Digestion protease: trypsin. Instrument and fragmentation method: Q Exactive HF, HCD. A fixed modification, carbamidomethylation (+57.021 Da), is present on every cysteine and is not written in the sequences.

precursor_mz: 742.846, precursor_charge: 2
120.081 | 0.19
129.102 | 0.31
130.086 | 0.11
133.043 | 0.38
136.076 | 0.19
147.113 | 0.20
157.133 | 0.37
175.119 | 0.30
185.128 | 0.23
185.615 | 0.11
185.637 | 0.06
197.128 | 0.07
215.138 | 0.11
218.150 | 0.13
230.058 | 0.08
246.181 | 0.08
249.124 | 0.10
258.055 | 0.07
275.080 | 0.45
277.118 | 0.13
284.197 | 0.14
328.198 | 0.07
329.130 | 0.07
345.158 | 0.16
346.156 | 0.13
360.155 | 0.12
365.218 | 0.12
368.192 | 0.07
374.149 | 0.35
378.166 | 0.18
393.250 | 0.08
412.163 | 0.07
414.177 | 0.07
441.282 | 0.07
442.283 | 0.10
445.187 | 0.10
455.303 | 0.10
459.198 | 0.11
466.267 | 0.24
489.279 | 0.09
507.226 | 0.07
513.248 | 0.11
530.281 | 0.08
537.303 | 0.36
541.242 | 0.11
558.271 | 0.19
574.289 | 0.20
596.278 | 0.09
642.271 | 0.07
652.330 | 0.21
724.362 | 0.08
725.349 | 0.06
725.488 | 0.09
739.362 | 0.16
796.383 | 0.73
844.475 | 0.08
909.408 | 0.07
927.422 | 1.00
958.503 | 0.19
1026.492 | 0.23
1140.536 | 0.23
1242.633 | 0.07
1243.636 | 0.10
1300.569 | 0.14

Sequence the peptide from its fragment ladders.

The precursor m/z of 742.846 at charge 2+ translates to a neutral mass of 1483.677 Da.

Starting from water plus a proton (19.018), the y series reads from the C-terminus:
y1 147.113: +128.095 = K
y2 246.181: +99.068 = V
y3 393.250: +147.069 = F
y5 537.303: +144.053 = maybe G + S; order not shown
y6 652.330: +115.027 = a mass that would fit D
y7 739.362: +87.032 = S
y8 796.383: +57.021 = G
y9 927.422: +131.039 = M
y10 1026.492: +99.070 = V
y11 1140.536: +114.044 = N
y12 1300.569: +160.033 = C(+57.02)
Subtracting the last y ion from MH+: 184.12 = maybe A + L/I; order not shown

In the b series, reading runs from the N-terminus and begins at a proton (1.007):
b2 185.128: +184.121 = maybe A + L/I; order not shown
b3 345.158: +160.030 = C(+57.02)
b4 459.198: +114.040 = N
b5 558.271: +99.073 = V

Partial sequence: (184.121 Da)CNVMGS(115.027 Da)(144.053 Da)FVK.

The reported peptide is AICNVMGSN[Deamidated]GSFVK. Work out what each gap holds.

- AI: calculated 184.121, observed 184.121
- N[Deamidated]: calculated 115.027, observed 115.027
- GS: calculated 144.053, observed 144.053
Whole peptide: calculated 1483.680 Da, measured 1483.677.

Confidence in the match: 0.99
Identified fragments:
927.422: y9
796.383: y8
275.080: int CN
133.043: imm(C(cam))
157.133: a2
537.303: y5
374.149: int CNV
129.102: y1-H2O
1140.536: y11
1026.492: y10
185.128: b2
652.330: y6
147.113: y1
558.271: b5
120.081: imm(F)
739.362: y7
345.158: b3
1300.569: y12
130.086: y1-NH3
459.198: b4
541.242: b5-NH3
393.250: y3
246.181: y2
642.271: y12-NH3^2
909.408: y9-H2O